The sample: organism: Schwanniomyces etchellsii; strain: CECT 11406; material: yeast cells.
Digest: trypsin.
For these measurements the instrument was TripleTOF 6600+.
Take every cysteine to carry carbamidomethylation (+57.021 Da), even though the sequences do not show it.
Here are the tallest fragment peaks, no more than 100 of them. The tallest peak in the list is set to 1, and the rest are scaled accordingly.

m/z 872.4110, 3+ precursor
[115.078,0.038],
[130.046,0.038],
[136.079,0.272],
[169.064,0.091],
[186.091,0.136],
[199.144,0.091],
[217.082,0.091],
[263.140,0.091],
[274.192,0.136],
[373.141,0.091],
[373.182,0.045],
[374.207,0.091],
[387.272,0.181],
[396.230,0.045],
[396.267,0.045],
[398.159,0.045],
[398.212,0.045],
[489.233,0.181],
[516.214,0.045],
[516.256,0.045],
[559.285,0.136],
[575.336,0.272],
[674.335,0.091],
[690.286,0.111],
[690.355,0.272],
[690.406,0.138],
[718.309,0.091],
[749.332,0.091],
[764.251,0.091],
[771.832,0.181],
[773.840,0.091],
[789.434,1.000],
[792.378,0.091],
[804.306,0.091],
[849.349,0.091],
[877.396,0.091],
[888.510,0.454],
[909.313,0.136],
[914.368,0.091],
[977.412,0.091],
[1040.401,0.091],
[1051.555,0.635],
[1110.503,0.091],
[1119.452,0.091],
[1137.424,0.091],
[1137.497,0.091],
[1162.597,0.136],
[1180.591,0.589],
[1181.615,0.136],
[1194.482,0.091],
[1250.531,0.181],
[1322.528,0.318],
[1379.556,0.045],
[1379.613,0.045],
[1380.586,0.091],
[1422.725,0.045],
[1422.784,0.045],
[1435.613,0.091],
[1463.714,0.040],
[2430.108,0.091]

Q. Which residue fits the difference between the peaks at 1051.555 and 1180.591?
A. The separation is 129.036, consistent with glutamate (E) at residue mass 129.043.

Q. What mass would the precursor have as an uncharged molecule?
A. Multiplying (m/z − 1.00728) by 3 gives a neutral mass of 2614.211 Da.

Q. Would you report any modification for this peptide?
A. Modifications to report: none.

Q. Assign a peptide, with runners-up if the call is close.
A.
1. GQPIYDSDTSEEIEYVVDGMLVR, probability 99%

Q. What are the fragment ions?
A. 789.434 is y7 | 1051.555 is y9 | 1180.591 is y10 | 888.510 is y8 | 1322.528 is b12 | 575.336 is y5 | 690.355 is y6 | 387.272 is y3 | 489.233 is int. PIYD | 186.091 is b2 | 274.192 is y2 | 559.285 is b5 | 1162.597 is y10-H2O | 169.064 is b2-NH3 | 199.144 is int. VV | 217.082 is int. DT | 263.140 is int. YV | 374.207 is int. PIY | 977.412 is b9 | 1110.503 is y19++ | 1435.613 is b13 | 2430.108 is y21 | 396.230 is b4 | 1422.725 is y12

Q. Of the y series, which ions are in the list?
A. y2, y3, y5, y6, y7, y8, y9, y10, y12, y19 and y21.

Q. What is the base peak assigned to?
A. m/z 789.434 is labelled y7, which refers to the last 7 residues (VDGMLVR), charge 1+.